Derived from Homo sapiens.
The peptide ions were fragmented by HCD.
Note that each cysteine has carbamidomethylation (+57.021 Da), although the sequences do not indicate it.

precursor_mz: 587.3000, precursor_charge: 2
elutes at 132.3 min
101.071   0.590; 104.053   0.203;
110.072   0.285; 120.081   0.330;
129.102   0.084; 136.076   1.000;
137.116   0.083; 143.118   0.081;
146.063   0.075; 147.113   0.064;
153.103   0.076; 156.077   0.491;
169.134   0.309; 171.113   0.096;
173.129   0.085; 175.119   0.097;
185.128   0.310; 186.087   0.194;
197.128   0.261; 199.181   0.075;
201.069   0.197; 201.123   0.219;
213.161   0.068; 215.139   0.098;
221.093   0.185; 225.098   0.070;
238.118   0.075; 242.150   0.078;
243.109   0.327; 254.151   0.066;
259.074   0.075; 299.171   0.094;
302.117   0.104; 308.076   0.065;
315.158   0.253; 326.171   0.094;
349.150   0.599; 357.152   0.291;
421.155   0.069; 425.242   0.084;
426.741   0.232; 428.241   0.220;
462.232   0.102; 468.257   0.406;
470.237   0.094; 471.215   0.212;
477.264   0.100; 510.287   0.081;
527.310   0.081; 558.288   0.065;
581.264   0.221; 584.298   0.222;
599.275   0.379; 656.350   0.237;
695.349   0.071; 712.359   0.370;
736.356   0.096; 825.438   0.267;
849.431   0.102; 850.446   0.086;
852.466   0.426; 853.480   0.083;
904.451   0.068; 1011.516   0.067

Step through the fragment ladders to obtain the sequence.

A precursor at m/z 587.3000 with charge 2+ means a neutral mass of 1172.585 Da.

Starting from water plus a proton (19.018), the y series reads from the C-terminus:
y1 156.077: +137.059 = H
y2 243.109: +87.032 = S
y3 357.152: +114.043 = N
y4 470.237: +113.085 = L/I
y5 599.275: +129.038 = E
y6 712.359: +113.084 = L/I
y7 825.438: +113.079 = L/I
What is left from the last y ion to MH+: 348.15 = a stretch that the mass alone does not identify

b-ion ladder, read starting at the N-terminus, from a single proton (1.007):
b2 221.093: +220.086 = possibly G + Y
b3 349.150: +128.057 = Q
b4 462.232: +113.082 = L/I

So far the sequence reads [220.086 Da]QLLELNSH, with masses in place of the unread parts. L stands for leucine or isoleucine, which have the same mass.

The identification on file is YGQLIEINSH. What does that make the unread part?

- YG: calculated 220.085, observed 220.086
The whole peptide comes to 1172.583 Da, against 1172.585 measured.

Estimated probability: 99%
Peaks accounted for: immonium Y 136.08, b3 349.15, immonium Q 101.07, y1 156.08, y8-H2O 2+ 468.26, y5 599.28, y6 712.36, y2 243.11, y3 357.15, immonium H 110.07, y7 825.44, y5-H2O 581.26, int(GQ) 186.09, b2 221.09, b4 462.23, y8 2+ 477.26, y4 470.24, int(GQL) 299.17, int(QL) 242.15, y6-NH3 695.35, y2-H2O 225.10, b5-NH3 558.29